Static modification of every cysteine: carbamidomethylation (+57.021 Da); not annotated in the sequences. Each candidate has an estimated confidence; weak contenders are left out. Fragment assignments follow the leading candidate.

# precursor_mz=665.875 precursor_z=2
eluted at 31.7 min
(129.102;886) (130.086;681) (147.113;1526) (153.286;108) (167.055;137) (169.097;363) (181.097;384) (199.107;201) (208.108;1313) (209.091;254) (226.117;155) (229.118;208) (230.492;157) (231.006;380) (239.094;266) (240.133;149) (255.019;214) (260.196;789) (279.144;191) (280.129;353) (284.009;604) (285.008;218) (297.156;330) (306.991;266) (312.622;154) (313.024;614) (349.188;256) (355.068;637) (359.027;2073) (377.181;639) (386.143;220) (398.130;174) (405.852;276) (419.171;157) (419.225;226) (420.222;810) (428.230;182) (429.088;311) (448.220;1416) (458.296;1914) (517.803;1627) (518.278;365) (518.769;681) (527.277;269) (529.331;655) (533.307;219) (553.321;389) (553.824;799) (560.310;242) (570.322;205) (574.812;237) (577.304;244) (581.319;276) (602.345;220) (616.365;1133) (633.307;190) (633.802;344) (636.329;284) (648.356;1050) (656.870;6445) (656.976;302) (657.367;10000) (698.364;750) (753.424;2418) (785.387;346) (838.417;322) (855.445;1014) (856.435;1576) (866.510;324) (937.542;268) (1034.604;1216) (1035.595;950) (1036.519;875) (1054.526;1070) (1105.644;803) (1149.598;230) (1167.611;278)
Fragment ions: y1 +K at 147.11, y2 +I at 260.20, y4 +PT at 458.30, y5 +A at 529.33, y6 +S at 616.37, y7 +H at 753.42, y8 +I at 866.51, y9 +A at 937.54, y10 +P at 1034.60, y10²⁺ at 517.80, y11 +A at 1105.64, y11²⁺ at 553.32, b2 +QP at 226.12, b3 +A at 297.16, y1-H2O at 129.10, y1-NH3 at 130.09, b2-H2O at 208.11, b2-NH3 at 209.09, b3-H2O at 279.14, b3-NH3 at 280.13, b4-NH3 at 377.18, b5-NH3 at 448.22, b7-NH3 at 698.36, b7-H2O²⁺ at 349.19, b8-NH3 at 785.39, b9-H2O at 855.45, b9-NH3 at 856.44, b9-H2O²⁺ at 428.23, b11-NH3 at 1054.53, b11-H2O²⁺ at 527.28, b12-NH3 at 1167.61, p-H2O²⁺ at 656.87, p-NH3²⁺ at 657.37, int(PA) at 169.10, int(PT-H2O) at 181.10, int(PT) at 199.11, int(APA) at 240.13
Best match: QPAPAIHSAPTIK (almost certain, 99%)
Mods: none
Theoretical neutral mass: 1329.7405 Da
From protein: HEAT repeat-containing protein 5B (HEATR5B, Q9P2D3)
Residues: 2053-2065
Species: Homo sapiens
Stretches of unproven order: Q1-P2, P10-T11

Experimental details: This sample is of Homo sapiens origin. Enzyme: trypsin. MS/MS fragmentation: HCD.